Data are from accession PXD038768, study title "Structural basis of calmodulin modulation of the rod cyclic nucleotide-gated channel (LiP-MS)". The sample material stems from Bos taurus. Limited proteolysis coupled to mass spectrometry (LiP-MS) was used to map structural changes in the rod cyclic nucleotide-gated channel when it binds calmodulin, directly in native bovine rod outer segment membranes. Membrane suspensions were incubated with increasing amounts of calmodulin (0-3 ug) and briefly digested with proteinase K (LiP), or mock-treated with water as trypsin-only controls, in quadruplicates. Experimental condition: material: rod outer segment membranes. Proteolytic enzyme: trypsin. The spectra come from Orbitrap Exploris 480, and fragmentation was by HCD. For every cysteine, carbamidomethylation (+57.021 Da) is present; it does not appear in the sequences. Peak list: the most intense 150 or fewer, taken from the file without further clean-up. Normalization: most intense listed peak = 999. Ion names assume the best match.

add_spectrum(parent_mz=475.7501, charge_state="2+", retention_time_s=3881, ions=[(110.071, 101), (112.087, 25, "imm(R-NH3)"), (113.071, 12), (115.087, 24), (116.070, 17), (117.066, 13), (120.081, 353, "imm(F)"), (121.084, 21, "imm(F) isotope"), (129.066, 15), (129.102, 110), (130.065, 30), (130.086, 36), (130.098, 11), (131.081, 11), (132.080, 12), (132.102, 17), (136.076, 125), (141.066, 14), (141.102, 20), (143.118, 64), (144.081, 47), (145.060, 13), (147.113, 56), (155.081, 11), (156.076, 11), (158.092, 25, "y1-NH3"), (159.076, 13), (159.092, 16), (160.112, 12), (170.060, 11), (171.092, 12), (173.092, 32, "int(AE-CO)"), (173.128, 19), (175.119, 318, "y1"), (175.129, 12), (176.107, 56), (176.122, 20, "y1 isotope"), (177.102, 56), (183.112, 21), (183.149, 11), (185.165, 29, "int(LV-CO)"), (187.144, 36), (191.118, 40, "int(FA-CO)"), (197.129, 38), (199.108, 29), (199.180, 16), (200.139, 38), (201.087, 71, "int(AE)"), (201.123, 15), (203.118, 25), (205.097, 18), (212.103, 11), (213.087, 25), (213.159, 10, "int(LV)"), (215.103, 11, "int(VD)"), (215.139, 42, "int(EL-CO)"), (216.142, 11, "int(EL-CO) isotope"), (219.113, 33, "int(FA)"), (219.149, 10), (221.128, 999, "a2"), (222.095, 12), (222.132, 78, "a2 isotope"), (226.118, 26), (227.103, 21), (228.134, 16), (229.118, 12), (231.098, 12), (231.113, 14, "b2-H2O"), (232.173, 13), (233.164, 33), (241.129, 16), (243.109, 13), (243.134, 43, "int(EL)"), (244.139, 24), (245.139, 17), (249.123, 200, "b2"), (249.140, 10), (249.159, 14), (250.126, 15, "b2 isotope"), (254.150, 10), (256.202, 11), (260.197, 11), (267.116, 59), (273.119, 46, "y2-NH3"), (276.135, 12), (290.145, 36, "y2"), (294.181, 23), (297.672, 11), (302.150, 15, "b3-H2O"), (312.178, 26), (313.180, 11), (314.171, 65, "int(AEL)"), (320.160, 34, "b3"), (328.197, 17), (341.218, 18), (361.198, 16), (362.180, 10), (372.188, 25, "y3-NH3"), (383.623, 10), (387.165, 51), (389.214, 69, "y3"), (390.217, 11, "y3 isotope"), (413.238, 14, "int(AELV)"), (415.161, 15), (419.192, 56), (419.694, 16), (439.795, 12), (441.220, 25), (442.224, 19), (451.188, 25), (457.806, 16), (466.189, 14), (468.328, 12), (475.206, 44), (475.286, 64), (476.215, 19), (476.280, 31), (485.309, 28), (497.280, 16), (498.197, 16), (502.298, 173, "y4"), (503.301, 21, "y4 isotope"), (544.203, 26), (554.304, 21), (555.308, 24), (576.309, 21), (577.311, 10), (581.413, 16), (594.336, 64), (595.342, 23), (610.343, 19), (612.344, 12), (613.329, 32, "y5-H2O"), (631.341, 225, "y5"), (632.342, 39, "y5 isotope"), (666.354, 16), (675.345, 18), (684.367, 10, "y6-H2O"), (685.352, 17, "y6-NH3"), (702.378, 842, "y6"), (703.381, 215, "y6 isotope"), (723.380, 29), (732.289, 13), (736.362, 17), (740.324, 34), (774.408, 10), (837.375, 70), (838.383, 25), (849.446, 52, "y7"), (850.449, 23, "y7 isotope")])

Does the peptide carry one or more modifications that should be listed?
No modification to report.

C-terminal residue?
Arginine (R).

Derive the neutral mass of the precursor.
The calculation (m/z − 1.00728) × 2 returns 949.486 Da.

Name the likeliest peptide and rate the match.
TFAELVDR
ID confidence: 0.99

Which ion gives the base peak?
The ion at m/z 221.128 is a2, corresponding to the first 2 residues (TF), charge 1+, minus CO.

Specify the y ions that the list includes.
y1, y2, y3, y4, y5, y6 and y7.

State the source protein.
Solute carrier family 22 member 8 (SLC22A8, F1MII8), residues 2 to 9.

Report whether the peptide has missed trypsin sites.
No, none.